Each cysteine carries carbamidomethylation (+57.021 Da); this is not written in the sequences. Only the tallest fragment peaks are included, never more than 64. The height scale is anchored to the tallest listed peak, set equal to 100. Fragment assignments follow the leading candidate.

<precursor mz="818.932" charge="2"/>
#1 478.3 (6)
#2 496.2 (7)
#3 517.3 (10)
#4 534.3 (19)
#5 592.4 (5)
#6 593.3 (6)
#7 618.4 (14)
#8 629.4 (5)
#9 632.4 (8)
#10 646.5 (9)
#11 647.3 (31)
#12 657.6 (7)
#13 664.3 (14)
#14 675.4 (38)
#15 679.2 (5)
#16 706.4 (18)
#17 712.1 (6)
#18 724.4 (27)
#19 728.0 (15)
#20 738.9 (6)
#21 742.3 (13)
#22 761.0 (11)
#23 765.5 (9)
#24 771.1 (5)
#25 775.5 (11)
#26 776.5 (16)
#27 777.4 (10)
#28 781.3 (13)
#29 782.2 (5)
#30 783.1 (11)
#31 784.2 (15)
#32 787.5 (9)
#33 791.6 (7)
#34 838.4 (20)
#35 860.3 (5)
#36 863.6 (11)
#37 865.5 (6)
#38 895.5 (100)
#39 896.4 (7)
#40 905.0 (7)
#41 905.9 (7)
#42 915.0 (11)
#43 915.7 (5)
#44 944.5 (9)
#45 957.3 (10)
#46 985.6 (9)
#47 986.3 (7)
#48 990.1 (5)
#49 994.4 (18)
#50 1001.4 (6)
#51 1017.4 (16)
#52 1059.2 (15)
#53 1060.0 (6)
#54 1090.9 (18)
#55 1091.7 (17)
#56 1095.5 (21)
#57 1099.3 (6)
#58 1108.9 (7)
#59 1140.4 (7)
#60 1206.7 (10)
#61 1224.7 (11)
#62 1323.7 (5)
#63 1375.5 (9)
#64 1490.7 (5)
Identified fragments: 618.4 (y5); 675.4 (y6); 712.1 (y13++); 724.4 (b7-H2O); 742.3 (b7); 838.4 (y7); 895.5 (y8); 896.4 (y8 iso1); 944.5 (b9-H2O); 994.4 (y9); 1001.4 (b10-H2O); 1095.5 (y10); 1206.7 (y11-H2O); 1224.7 (y11); 1323.7 (y12); 1375.5 (b13); 1490.7 (b14)
Top candidate: LTVVETVGYGDQIDK
Probability correct: 99%
Also possible: -
Mods: none
Elemental formula: C72H117N17O26
Theoretical neutral mass: 1635.8356 Da
Share of listed intensity explained: 41%
Source protein: Septin-14 (SEPTIN14, Q6ZU15)
Species: Homo sapiens
Observed mass: 1635.849 Da

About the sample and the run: The sample material stems from Homo sapiens. Recorded for this sample: material: testis decellularized extracellular matrix; clinical group: idiopathic non-obstructive azoospermia; extract: urea/thiourea/CHAPS/Zwittergent solubilized ECM proteins, tryptic FASP digest. Digestion protease: trypsin. Mass spectrometer: LTQ Orbitrap. MS2 resolution: low (0.5 m/z tolerance).